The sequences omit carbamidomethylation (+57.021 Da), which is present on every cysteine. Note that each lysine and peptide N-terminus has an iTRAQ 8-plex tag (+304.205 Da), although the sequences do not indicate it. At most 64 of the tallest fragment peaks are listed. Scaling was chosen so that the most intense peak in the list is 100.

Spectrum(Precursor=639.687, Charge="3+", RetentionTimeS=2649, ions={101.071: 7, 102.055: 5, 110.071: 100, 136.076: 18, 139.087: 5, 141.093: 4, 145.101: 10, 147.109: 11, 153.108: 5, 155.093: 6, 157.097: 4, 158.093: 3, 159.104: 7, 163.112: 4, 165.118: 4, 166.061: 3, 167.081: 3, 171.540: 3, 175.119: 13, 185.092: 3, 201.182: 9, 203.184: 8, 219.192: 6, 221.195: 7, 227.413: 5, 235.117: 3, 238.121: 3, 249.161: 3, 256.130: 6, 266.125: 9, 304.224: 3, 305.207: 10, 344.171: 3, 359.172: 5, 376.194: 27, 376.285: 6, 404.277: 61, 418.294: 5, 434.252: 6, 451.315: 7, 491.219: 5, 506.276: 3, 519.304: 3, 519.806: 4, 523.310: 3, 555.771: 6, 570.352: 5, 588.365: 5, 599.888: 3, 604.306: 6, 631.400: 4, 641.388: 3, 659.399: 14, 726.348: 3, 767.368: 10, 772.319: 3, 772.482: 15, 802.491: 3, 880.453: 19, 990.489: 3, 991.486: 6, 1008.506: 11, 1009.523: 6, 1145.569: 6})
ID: VPSAIHQLYLDSNR 99%
Modifications: only the fixed ones | Elemental formula: C78[13C]7H137N24[15N]O25 | Bond coverage: 11 of 13 | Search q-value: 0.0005 | Protein match: Proline and arginine rich end leucine rich repeat protein (PRELP, A0A8C2R371) | Protein positions: 281-294 | Measured neutral mass: 1916.039 Da
Marked peaks: 110.071 = immonium H, 404.277 = b1, 376.194 = y3, 880.453 = y7, 136.076 = immonium Y, 772.482 = b5, 659.399 = b4, 175.119 = y1, 1008.506 = y8, 767.368 = y6, 266.125 = internal-HQ, 101.071 = immonium Q, 604.306 = y5, 991.486 = y8-NH3, 1145.569 = y9, 256.130 = internal-PSA, 376.285 = a1, 570.352 = b3-H2O, 588.365 = b3, 491.219 = y4, 359.172 = y3-NH3, 157.097 = internal-PS-CO, 990.489 = y8-H2O, 238.121 = internal-PSA-H2O, 158.093 = y1-NH3, 185.092 = internal-PS, 519.304 = b7 2+, 167.081 = internal-PS-H2O, 641.388 = b4-H2O

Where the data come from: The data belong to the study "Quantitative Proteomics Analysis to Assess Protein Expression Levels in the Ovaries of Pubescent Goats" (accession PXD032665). Source species: Capra hircus. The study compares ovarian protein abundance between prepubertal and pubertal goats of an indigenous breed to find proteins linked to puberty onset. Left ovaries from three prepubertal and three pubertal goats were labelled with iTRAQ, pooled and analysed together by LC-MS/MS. Recorded for this sample: strain: Anhui white goat; material: ovary; itraq mix: prepubertal and pubertal ovaries. The peptides result from digestion with trypsin. Instrument used: Q Exactive HF.